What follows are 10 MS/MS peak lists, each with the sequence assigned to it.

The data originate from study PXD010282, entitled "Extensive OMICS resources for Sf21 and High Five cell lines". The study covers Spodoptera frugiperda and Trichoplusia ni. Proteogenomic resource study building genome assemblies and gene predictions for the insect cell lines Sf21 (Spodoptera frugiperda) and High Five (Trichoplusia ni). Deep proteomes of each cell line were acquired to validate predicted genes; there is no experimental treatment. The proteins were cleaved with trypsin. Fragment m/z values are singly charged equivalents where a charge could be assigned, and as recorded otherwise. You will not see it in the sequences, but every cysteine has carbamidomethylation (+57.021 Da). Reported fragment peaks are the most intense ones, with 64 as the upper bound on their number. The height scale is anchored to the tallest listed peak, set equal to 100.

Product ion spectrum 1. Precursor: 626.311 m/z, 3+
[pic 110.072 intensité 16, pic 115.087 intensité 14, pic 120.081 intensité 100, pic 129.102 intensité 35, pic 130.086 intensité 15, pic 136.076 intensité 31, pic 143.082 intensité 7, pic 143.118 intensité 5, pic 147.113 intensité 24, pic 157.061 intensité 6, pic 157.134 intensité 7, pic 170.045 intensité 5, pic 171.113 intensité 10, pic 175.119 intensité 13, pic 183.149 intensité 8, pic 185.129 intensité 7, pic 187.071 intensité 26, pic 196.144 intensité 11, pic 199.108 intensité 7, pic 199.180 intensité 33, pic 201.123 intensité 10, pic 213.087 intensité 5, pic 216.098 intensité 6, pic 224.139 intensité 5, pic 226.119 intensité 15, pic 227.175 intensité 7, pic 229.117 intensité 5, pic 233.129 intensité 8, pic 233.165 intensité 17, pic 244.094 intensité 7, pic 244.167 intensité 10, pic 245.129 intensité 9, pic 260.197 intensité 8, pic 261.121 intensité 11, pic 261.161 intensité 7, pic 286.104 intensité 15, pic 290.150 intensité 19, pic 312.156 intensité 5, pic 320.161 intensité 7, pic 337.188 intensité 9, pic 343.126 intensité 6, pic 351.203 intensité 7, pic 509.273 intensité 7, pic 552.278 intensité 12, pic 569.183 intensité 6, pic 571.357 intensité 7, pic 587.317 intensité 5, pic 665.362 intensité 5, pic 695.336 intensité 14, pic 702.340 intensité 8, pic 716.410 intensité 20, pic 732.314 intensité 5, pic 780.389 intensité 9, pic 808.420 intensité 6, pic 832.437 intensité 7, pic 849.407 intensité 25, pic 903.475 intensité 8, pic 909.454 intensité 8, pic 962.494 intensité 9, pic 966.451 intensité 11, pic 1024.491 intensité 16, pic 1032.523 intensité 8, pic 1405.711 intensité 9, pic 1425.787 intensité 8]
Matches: {"TPDGTPYIEAAEKDEIK": "99%"}
Explained peaks: 129.102 is y1-H2O, 130.086 is y1-NH3, 136.076 is immonium Y, 147.113 is y1, 171.113 is a2, 199.108 is b2, 260.197 is y2, 732.314 is b7, 832.437 is y7, 903.475 is y8, 1032.523 is y9, 1405.711 is y12

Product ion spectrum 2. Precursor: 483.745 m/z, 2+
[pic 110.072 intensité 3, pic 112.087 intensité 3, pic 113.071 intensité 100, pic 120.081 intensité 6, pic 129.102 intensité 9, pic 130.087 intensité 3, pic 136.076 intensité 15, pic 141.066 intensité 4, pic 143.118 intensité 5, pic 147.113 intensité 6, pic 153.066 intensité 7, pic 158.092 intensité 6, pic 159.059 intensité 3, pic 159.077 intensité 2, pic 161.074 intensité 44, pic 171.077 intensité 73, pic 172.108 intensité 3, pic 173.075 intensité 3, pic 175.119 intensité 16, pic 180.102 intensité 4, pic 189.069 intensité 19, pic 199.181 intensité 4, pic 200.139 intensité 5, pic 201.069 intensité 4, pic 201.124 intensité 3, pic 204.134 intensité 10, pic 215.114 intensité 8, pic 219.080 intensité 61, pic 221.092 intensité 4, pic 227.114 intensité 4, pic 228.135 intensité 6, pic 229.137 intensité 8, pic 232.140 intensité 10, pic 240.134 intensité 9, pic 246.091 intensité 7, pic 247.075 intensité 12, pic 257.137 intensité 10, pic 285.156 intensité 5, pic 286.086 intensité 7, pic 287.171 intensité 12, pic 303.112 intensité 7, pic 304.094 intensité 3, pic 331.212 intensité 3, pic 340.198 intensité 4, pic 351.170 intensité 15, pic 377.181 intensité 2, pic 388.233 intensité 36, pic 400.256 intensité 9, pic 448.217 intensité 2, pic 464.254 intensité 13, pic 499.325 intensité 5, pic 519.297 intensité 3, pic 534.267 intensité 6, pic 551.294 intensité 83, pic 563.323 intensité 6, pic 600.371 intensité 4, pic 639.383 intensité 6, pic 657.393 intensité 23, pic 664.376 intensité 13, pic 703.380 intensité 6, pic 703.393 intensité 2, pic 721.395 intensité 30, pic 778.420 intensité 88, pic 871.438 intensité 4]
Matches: {"GMGGIYGVGR": "99%"}
Explained peaks: 112.087 is immonium R-NH3, 136.076 is immonium Y, 158.092 is y1-NH3, 161.074 is a2, 175.119 is y1, 189.069 is b2, 215.114 is y2-NH3, 221.092 is internal YG, 228.135 is internal GGI, 232.140 is y2, 246.091 is b3, 303.112 is b4, 331.212 is y3, 377.181 is internal YGVG, 388.233 is y4, 534.267 is y5-NH3, 551.294 is y5, 664.376 is y6, 721.395 is y7, 778.420 is y8

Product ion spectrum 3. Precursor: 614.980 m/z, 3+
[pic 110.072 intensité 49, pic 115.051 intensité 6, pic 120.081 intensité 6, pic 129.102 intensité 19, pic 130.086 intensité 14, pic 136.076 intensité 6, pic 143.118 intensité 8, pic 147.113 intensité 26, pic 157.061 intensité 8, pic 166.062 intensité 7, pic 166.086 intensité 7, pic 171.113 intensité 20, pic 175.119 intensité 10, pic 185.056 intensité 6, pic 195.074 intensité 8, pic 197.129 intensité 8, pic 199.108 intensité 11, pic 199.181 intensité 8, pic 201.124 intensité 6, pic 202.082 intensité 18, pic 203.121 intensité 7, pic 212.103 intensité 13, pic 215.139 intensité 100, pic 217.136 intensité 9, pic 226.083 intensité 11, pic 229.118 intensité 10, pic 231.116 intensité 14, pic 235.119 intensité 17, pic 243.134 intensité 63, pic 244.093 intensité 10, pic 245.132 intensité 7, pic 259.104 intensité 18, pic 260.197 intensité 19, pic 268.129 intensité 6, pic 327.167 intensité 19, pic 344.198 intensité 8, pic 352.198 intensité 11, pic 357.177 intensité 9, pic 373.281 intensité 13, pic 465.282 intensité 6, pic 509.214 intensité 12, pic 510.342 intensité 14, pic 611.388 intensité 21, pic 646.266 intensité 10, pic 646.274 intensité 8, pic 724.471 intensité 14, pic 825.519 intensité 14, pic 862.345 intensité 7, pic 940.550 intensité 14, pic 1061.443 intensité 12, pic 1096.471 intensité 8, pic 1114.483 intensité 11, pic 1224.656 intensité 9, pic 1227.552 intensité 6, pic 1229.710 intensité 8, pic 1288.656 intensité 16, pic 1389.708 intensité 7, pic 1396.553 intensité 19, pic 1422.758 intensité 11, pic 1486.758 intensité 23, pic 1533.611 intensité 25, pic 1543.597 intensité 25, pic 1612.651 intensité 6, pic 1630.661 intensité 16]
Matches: {"LENPTSNM[+15.9949]DTLTHLLK": "99%"}
Explained peaks: 110.072 is immonium H, 129.102 is y1-H2O, 130.086 is y1-NH3, 147.113 is y1, 171.113 is internal PT-CO, 199.108 is internal PT, 202.082 is internal SN, 212.103 is internal NP, 215.139 is a2, 226.083 is internal EN-H2O, 243.134 is b2, 244.093 is internal EN, 260.197 is y2, 352.198 is internal LTH, 357.177 is b3, 373.281 is y3, 465.282 is internal LTHL, 510.342 is y4, 611.388 is y5, 724.471 is y6, 825.519 is y7, 940.550 is y8, 1224.656 is y11-CH4SO, 1288.656 is y11, 1389.708 is y12, 1422.758 is y13-CH4SO, 1486.758 is y13

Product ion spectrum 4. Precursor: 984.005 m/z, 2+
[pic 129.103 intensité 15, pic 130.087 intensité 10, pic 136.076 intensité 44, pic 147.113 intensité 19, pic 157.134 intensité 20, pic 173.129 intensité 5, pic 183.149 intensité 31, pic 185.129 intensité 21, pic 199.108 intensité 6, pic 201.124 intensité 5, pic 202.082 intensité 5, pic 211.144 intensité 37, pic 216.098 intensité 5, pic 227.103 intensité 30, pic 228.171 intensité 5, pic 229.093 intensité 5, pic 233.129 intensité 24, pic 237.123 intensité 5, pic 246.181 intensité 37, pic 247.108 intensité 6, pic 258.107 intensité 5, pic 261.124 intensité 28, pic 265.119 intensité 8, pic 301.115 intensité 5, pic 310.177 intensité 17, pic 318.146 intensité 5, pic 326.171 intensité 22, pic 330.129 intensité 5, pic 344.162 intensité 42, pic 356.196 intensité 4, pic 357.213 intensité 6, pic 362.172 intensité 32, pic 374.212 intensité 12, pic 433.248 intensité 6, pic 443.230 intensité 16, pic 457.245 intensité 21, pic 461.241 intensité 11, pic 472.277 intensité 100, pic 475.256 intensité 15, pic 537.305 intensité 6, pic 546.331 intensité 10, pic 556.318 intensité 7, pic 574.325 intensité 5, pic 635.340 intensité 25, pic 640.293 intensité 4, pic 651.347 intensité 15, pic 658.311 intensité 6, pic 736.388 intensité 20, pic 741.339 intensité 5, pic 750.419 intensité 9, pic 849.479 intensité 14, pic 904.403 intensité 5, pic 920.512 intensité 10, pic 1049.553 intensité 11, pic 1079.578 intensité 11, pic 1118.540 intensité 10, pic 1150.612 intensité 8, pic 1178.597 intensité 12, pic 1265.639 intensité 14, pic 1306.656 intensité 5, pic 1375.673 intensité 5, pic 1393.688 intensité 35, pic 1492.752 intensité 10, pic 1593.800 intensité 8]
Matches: {"LPYTVSQEEALTYPEVK": "99%"}
Explained peaks: 129.103 is y1-H2O, 130.087 is y1-NH3, 136.076 is immonium Y, 147.113 is y1, 157.134 is internal AL-CO, 173.129 is internal TV-CO, 183.149 is a2, 185.129 is internal AL, 199.108 is internal PE-CO, 201.124 is internal TV, 211.144 is b2, 216.098 is internal SQ, 227.103 is internal PE, 228.171 is y2-H2O, 233.129 is internal PY-CO, 237.123 is internal YT-CO, 246.181 is y2, 247.108 is internal YT-H2O, 258.107 is internal QE, 261.124 is internal PY, 265.119 is internal YT, 326.171 is internal PEV, 330.129 is internal EEA, 344.162 is internal PYT-H2O, 356.196 is b3-H2O, 357.213 is y3-H2O, 362.172 is internal PYT, 374.212 is b3, 457.245 is b4-H2O, 461.241 is internal PYTV, 472.277 is y4, 475.256 is b4, 546.331 is a5, 556.318 is b5-H2O, 574.325 is b5, 635.340 is y5, 736.388 is y6, 849.479 is y7, 920.512 is y8, 1049.553 is y9, 1118.540 is b10, 1178.597 is y10, 1306.656 is y11, 1375.673 is y12-H2O, 1393.688 is y12, 1492.752 is y13, 1593.800 is y14

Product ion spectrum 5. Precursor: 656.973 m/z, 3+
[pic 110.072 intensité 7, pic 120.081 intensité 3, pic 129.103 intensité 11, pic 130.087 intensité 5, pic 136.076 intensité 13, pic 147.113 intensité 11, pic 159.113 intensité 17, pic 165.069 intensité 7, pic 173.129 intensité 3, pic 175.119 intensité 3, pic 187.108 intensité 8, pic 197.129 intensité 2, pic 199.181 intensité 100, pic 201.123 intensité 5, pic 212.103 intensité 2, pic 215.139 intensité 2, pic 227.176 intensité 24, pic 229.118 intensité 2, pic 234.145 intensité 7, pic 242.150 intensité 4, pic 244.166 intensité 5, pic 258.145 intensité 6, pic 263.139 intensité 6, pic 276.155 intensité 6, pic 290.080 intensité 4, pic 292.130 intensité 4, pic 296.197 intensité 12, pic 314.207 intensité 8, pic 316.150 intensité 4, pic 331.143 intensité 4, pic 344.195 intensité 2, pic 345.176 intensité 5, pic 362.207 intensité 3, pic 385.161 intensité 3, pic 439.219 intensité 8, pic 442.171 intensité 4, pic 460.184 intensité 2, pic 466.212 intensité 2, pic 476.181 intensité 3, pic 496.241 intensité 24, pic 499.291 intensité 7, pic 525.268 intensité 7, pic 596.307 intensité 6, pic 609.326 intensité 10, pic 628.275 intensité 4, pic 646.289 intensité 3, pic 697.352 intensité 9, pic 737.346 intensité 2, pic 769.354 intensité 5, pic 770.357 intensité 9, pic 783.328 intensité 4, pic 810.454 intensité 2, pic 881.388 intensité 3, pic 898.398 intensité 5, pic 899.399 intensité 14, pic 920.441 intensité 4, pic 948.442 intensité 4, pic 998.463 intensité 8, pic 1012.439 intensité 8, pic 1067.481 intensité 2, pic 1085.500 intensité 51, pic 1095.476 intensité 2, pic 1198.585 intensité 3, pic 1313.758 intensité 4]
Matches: {"M[+15.9949]QLEHELDM[+15.9949]LTAYQSK": "90%"}
Explained peaks: 110.072 is immonium H, 129.103 is y1-H2O, 130.087 is y1-NH3, 136.076 is immonium Y, 147.113 is y1, 212.103 is b2-CH4SO, 234.145 is y2, 263.139 is y4++, 344.195 is y3-H2O, 345.176 is y3-NH3, 362.207 is y3, 525.268 is y4, 596.307 is y5, 628.275 is b10-NH3++, 697.352 is y6, 948.442 is b8-CH4SO, 1012.439 is b8, 1095.476 is b9-CH4SO

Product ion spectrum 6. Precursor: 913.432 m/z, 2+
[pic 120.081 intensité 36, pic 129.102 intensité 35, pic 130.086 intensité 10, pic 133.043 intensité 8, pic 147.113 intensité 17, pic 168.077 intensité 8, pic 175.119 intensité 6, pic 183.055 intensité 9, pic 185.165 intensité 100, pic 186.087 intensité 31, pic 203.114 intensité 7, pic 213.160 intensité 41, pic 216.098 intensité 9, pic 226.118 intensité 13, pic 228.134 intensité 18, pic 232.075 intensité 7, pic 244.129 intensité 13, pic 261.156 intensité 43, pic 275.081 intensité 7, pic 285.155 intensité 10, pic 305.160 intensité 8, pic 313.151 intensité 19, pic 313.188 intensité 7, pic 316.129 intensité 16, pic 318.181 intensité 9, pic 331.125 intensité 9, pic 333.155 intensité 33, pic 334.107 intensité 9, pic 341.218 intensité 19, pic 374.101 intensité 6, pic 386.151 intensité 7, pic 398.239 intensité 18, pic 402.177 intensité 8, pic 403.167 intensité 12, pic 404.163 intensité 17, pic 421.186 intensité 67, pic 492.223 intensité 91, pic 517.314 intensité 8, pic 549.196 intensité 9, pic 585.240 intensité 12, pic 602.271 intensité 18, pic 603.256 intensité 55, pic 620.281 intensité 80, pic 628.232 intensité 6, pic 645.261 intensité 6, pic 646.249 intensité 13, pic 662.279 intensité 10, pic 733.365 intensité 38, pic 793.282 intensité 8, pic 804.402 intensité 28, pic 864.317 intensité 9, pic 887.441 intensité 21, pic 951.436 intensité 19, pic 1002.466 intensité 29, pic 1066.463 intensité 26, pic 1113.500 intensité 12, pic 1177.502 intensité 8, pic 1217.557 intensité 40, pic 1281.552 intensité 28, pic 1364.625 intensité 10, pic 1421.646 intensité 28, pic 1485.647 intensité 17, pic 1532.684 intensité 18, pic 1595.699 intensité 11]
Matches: {"LVQGFSQDM[+15.9949]AIQACNK": "99%"}
Explained peaks: 120.081 is immonium F, 129.102 is y1-H2O, 130.086 is y1-NH3, 133.043 is immonium C(cam), 147.113 is y1, 185.165 is a2, 186.087 is internal QG, 213.160 is b2, 216.098 is internal SQ, 228.134 is internal VQ, 232.075 is internal AC, 244.129 is y2-NH3, 261.156 is y2, 275.081 is internal CN, 285.155 is internal VQG, 313.188 is internal AIQ, 331.125 is internal SQD, 333.155 is internal QGF, 334.107 is internal DM[+15.9949]A, 341.218 is b3, 398.239 is b4, 404.163 is y3-NH3, 421.186 is y3, 492.223 is y4, 603.256 is y5-NH3, 620.281 is y5, 733.365 is y6, 804.402 is y7, 887.441 is y8-CH4SO, 951.436 is y8, 1002.466 is y9-CH4SO, 1066.463 is y9, 1177.502 is y10-NH3, 1217.557 is y11-CH4SO, 1281.552 is y11, 1364.625 is y12-CH4SO, 1421.646 is y13-CH4SO, 1485.647 is y13, 1595.699 is y14-H2O

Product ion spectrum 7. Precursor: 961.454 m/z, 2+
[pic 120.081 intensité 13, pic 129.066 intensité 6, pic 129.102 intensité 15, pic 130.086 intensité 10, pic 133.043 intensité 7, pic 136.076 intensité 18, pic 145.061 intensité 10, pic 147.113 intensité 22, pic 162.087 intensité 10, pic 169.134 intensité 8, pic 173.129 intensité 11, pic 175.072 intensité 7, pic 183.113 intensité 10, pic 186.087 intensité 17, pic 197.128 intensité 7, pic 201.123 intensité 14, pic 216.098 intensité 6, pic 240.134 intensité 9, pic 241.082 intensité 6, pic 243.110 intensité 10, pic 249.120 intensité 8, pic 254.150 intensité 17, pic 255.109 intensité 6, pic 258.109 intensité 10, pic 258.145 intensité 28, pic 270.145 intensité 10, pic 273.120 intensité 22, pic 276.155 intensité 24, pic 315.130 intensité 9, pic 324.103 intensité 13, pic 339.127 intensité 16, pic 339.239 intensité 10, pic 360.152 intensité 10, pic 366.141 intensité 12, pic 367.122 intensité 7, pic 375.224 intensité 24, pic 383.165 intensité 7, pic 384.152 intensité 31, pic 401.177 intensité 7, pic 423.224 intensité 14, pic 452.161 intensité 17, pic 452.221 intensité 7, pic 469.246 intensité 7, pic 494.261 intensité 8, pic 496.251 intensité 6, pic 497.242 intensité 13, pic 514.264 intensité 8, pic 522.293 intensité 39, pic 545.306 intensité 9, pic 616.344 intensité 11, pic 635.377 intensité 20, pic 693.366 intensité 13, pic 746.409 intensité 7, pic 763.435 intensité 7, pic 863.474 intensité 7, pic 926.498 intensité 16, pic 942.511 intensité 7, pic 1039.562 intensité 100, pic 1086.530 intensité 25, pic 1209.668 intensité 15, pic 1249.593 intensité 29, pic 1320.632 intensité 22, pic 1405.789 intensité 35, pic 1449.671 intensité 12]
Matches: {"LSSGQEAYCYQLFVEK": "99%"}
Explained peaks: 120.081 is immonium F, 129.102 is y1-H2O, 130.086 is y1-NH3, 133.043 is immonium C(cam), 136.076 is immonium Y, 147.113 is y1, 173.129 is a2, 183.113 is b2-H2O, 201.123 is b2, 255.109 is internal SGQ-H2O, 258.145 is y2-H2O, 270.145 is b3-H2O, 273.120 is internal SGQ, 276.155 is y2, 315.130 is internal GQE, 360.152 is internal SSGQ, 375.224 is y3, 452.161 is internal CYQ, 522.293 is y4, 635.377 is y5, 746.409 is y6-NH3, 763.435 is y6, 926.498 is y7, 1086.530 is y8, 1249.593 is y9, 1320.632 is y10, 1449.671 is y11

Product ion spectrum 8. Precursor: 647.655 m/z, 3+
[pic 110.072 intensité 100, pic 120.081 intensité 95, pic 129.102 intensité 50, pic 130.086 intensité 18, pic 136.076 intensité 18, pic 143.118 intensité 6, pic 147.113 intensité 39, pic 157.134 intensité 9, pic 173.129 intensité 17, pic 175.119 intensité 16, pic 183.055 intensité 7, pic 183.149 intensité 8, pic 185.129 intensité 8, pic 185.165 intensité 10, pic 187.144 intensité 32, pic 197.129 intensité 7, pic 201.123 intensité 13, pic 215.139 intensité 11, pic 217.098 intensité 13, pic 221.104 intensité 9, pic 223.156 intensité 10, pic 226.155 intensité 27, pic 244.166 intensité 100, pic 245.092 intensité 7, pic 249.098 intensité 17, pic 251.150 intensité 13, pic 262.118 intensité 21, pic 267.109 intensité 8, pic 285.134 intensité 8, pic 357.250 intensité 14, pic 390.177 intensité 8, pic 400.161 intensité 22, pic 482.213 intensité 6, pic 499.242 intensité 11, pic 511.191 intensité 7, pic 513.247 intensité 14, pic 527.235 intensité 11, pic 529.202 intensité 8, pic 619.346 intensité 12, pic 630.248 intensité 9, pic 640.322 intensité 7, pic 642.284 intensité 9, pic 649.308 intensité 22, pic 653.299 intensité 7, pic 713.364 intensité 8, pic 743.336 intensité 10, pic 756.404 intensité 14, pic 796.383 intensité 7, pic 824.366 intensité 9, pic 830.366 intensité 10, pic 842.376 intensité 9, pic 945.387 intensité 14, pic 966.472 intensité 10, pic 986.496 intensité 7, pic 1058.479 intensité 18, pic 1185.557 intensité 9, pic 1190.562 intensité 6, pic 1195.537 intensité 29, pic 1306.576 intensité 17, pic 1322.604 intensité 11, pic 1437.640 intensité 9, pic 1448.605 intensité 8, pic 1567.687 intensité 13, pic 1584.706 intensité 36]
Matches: {"FNQHLDSLTEHFDIPK": "99%"}
Explained peaks: 110.072 is immonium H, 120.081 is immonium F, 129.102 is y1-H2O, 130.086 is y1-NH3, 147.113 is y1, 173.129 is internal SL-CO, 187.144 is internal LT-CO, 197.129 is internal LT-H2O, 201.123 is internal SL, 215.139 is internal LT, 223.156 is internal HL-CO, 226.155 is y2-H2O, 244.166 is y2, 245.092 is b2-NH3, 249.098 is internal EH-H2O, 251.150 is internal HL, 262.118 is b2, 267.109 is internal EH, 285.134 is internal HF, 357.250 is y3, 390.177 is b3, 400.161 is internal HFD, 499.242 is a4, 513.247 is internal HFDI, 527.235 is b4, 529.202 is internal EHFD, 619.346 is y5, 640.322 is b5, 653.299 is b11-NH3++, 756.404 is y6, 824.366 is b7-H2O, 842.376 is b7, 986.496 is y8, 1185.557 is b10, 1322.604 is b11, 1567.687 is b13-NH3, 1584.706 is b13

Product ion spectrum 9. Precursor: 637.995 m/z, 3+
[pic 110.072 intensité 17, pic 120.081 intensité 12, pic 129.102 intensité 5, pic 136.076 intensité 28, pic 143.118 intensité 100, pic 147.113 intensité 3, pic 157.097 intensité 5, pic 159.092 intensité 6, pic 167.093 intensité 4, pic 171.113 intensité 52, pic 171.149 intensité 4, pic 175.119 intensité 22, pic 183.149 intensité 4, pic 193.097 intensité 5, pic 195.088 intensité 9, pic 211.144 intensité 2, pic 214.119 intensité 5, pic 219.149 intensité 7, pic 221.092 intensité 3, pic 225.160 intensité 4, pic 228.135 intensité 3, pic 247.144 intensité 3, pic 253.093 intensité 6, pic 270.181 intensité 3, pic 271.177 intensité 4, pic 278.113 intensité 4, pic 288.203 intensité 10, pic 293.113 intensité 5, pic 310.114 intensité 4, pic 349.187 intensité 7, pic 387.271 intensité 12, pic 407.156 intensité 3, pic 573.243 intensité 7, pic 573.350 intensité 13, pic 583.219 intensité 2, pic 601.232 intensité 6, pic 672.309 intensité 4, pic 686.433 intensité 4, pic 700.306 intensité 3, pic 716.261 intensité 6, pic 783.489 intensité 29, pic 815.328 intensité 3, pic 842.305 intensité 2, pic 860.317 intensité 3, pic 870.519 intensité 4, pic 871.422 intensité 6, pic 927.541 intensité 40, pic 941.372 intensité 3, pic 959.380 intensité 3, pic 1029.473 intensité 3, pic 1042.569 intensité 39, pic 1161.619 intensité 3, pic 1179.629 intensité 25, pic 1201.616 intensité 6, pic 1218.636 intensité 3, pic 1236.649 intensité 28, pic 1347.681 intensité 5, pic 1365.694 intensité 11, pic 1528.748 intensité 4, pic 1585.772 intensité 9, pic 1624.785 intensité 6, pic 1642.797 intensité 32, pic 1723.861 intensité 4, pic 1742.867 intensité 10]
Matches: {"AVVGGYEGHDGSPLWVIR": "99%"}
Explained peaks: 110.072 is immonium H, 129.102 is internal VG-CO, 136.076 is immonium Y, 143.118 is a2, 157.097 is internal VG, 159.092 is immonium W, 167.093 is internal GH-CO, 171.113 is b2, 175.119 is y1, 183.149 is internal PL-CO, 193.097 is internal GY-CO, 195.088 is internal GH, 211.144 is internal PL, 214.119 is internal VGG, 221.092 is internal GY, 253.093 is internal HD, 270.181 is b3, 271.177 is y2-NH3, 278.113 is internal GGY, 288.203 is y2, 293.113 is internal YE, 310.114 is internal GHD, 387.271 is y3, 407.156 is internal GGYE, 573.350 is y4, 686.433 is y5, 783.489 is y6, 870.519 is y7, 927.541 is y8, 1042.569 is y9, 1161.619 is y10-H2O, 1179.629 is y10, 1218.636 is y11-H2O, 1236.649 is y11, 1347.681 is y12-H2O, 1365.694 is y12, 1528.748 is y13, 1585.772 is y14, 1624.785 is b16, 1642.797 is y15, 1723.861 is y16-H2O

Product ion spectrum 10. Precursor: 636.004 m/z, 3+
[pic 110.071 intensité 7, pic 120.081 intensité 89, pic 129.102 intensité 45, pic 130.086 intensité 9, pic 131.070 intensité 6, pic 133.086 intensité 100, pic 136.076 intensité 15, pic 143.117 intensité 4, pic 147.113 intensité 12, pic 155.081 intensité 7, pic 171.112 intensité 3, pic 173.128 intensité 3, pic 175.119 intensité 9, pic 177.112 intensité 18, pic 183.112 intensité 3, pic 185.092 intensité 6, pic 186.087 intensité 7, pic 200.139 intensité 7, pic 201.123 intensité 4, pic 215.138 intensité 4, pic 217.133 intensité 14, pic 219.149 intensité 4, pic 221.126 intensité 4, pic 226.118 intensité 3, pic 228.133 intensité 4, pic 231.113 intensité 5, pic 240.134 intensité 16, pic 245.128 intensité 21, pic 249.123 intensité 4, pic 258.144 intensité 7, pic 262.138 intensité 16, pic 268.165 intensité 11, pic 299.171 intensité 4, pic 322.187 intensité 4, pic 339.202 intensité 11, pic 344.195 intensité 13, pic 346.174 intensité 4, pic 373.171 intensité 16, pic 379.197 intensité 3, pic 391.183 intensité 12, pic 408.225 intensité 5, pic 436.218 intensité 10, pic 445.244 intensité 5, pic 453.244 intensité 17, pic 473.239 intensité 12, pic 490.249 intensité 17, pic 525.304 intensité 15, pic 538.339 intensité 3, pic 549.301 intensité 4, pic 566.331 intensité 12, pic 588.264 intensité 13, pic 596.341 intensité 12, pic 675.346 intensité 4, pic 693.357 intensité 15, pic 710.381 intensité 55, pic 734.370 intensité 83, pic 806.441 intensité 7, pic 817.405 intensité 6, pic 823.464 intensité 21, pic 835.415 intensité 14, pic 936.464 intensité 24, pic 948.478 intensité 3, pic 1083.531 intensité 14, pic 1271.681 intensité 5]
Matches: {"KEPGLANIFTTPFVEDK": "99%"}
Explained peaks: 120.081 is immonium F, 129.102 is y1-H2O, 130.086 is y1-NH3, 143.117 is internal GL-CO, 147.113 is y1, 155.081 is internal PG, 171.112 is internal GL, 186.087 is internal AN, 200.139 is internal NI-CO, 217.133 is internal PF-CO, 221.126 is internal FT-CO, 228.133 is internal NI, 231.113 is internal FT-H2O, 240.134 is b2-H2O, 245.128 is internal PF, 249.123 is internal FT, 258.144 is b2, 262.138 is y2, 268.165 is internal PGL, 299.171 is internal LAN, 339.202 is internal PGLA, 344.195 is internal PFV, 346.174 is internal TPF, 373.171 is y3-H2O, 391.183 is y3, 445.244 is internal TPFV, 453.244 is internal PGLAN, 473.239 is internal PFVE, 490.249 is y4, 525.304 is b5, 566.331 is internal PGLANI, 588.264 is internal PFVED, 596.341 is b6, 693.357 is b7-NH3, 710.381 is b7, 734.370 is y6, 806.441 is b8-NH3, 817.405 is y7-H2O, 823.464 is b8, 835.415 is y7, 936.464 is y8, 1083.531 is y9